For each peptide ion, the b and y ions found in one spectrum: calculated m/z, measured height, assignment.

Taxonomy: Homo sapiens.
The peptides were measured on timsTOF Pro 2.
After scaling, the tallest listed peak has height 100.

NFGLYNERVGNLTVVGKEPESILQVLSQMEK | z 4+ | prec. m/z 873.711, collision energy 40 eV
262.119 = 41.9 b2+
319.140 = 42.5 b3+
407.196 = 81.4 y3+
432.224 = 83.8 b4+
535.254 = 44.3 y4+
595.287 = 30.5 b5+
622.286 = 88.6 y5+
689.349 = 82.0 b12++
735.371 = 52.1 y6+
739.873 = 51.5 b13++
834.439 = 25.1 y7+
867.452 = 64.1 b16++
908.480 = 47.3 y16++
958.014 = 61.7 y17++
962.498 = 100.0 y8+
1007.548 = 61.7 y18++
1075.582 = 23.4 y9+
1093.542 = 69.5 b9+
1152.585 = 37.1 b21++
1200.146 = 7.8 y22++
1209.127 = 41.9 b22++
1265.669 = 56.3 b23++
1377.691 = 34.1 b12+
1630.836 = 24.0 y14+

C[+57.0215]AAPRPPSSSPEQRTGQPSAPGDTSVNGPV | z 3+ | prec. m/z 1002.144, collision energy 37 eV
386.203 = 42.8 y4+
556.266 = 38.8 b5+
673.352 = 30.6 y7+
683.314 = 88.3 b13++
761.365 = 54.1 b14++
904.429 = 47.5 b17++
942.453 = 53.6 y10+
996.471 = 52.1 b19++
997.482 = 80.1 y20++
1013.490 = 40.8 y11+
1031.990 = 76.0 b20++
1100.522 = 24.0 y12+
1197.575 = 24.0 y13+
1310.115 = 47.5 b26++
1351.660 = 100.0 y27++
1367.136 = 49.0 b27++
1395.647 = 51.0 b28++

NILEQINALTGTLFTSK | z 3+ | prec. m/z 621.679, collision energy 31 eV
228.134 = 32.6 b2+
335.193 = 65.2 y3+
341.218 = 80.2 b3+
427.735 = 35.3 y8++
482.261 = 79.7 y4+
484.277 = 63.1 y9++
595.345 = 51.3 y5+
598.320 = 40.1 b5+
696.393 = 52.9 y6+
697.388 = 48.7 y13++
711.404 = 41.7 b6+
753.414 = 63.6 y7+
818.451 = 44.4 y15++
825.446 = 31.0 b7+
854.462 = 100.0 y8+
896.484 = 59.4 b8+
967.546 = 28.9 y9+
1009.568 = 5.3 b9+
1038.583 = 12.3 y10+
1152.626 = 38.5 y11+
1265.710 = 5.3 y12+

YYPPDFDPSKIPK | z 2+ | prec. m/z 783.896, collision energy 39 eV
244.166 = 99.0 y2+
327.134 = 91.8 b2+
669.429 = 89.8 y6+
783.335 = 67.3 b6+
784.456 = 65.3 y7+
931.525 = 31.6 y8+
1143.604 = 100.0 y10+
1240.657 = 39.8 y11+
1323.626 = 66.3 b11+

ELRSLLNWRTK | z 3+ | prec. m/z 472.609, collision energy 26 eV
352.696 = 11.5 y5++
399.235 = 22.5 b3+
404.262 = 50.1 y3+
409.238 = 41.7 y6++
486.267 = 19.7 b4+
584.833 = 21.3 b9++
587.346 = 30.7 y9++
590.341 = 29.7 y4+
599.351 = 52.9 b5+
635.357 = 26.0 b10++
643.888 = 33.0 y10++
704.384 = 100.0 y5+
712.435 = 43.6 b6+
817.468 = 8.4 y6+
826.478 = 19.2 b7+
930.552 = 14.8 y7+
1017.584 = 13.1 y8+

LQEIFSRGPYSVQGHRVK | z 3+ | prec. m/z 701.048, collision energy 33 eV
371.193 = 78.9 b3+
455.764 = 46.1 y8++
484.277 = 58.3 b4+
596.311 = 75.6 b10++
596.363 = 44.9 y5+
639.828 = 100.0 b11++
689.362 = 84.0 b12++
724.421 = 28.2 y6+
735.900 = 90.4 y13++
753.391 = 53.9 b13++
809.434 = 39.1 y14++
865.976 = 82.7 y15++
910.522 = 55.1 y8+
930.497 = 89.7 y16++
931.500 = 97.4 b8+
978.016 = 83.3 b17++
994.527 = 50.6 y17++

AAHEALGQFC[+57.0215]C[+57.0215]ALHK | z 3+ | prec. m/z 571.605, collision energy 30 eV
280.140 = 33.7 b3+
284.172 = 16.6 y2+
325.666 = 26.7 b7++
389.696 = 28.9 b8++
394.681 = 28.1 y6++
397.256 = 19.1 y3+
409.183 = 21.0 b4+
463.230 = 14.9 b9++
468.215 = 21.3 y7++
468.293 = 30.1 y4+
480.220 = 100.0 b5+
543.245 = 26.2 b10++
560.755 = 17.8 y9++
593.304 = 29.8 b6+
617.297 = 32.0 y10++
623.261 = 5.1 b11++
628.324 = 78.2 y5+
650.326 = 31.1 b7+
652.816 = 24.9 y11++
658.779 = 13.0 b12++
717.337 = 17.4 y12++
778.384 = 52.3 b8+
783.851 = 25.7 b14++
785.866 = 5.1 y13++
788.354 = 32.8 y6+
821.385 = 32.5 y14++
925.453 = 29.1 b9+
935.423 = 36.2 y7+
1063.481 = 10.8 y8+
1120.503 = 12.5 y9+

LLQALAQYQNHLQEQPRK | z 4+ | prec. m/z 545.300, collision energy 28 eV
355.234 = 64.9 b3+
400.267 = 47.6 y3+
426.271 = 47.2 b4+
449.759 = 53.2 y7++
518.288 = 55.4 y8++
528.325 = 33.3 y4+
539.355 = 35.5 b5+
575.310 = 63.2 y9++
610.392 = 41.1 b6+
639.339 = 72.7 y10++
657.368 = 33.8 y5+
720.871 = 100.0 y11++
738.451 = 20.8 b7+
784.900 = 45.0 y12++
785.426 = 47.6 y6+
820.419 = 73.1 y13++
876.961 = 34.6 y14++
898.510 = 18.6 y7+
912.479 = 23.8 y15++
938.489 = 20.8 b16++
976.508 = 32.0 y16++
1035.569 = 10.4 y8+
1149.612 = 33.3 y9+

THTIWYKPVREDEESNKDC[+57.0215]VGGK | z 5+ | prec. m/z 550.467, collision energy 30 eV
239.114 = 57.3 b2+
261.156 = 79.9 y3+
360.224 = 59.1 y4+
382.192 = 98.8 y7++
453.246 = 76.8 b4+
465.745 = 89.0 b7++
514.272 = 83.5 b8++
520.255 = 46.3 y5+
547.251 = 58.5 y10++
611.772 = 45.1 y11++
635.282 = 65.2 y6+
639.325 = 30.5 b5+
763.377 = 83.5 y7+
802.388 = 37.8 b6+
877.420 = 100.0 y8+
909.918 = 57.3 y16++
964.452 = 51.2 y9+
973.965 = 84.1 y17++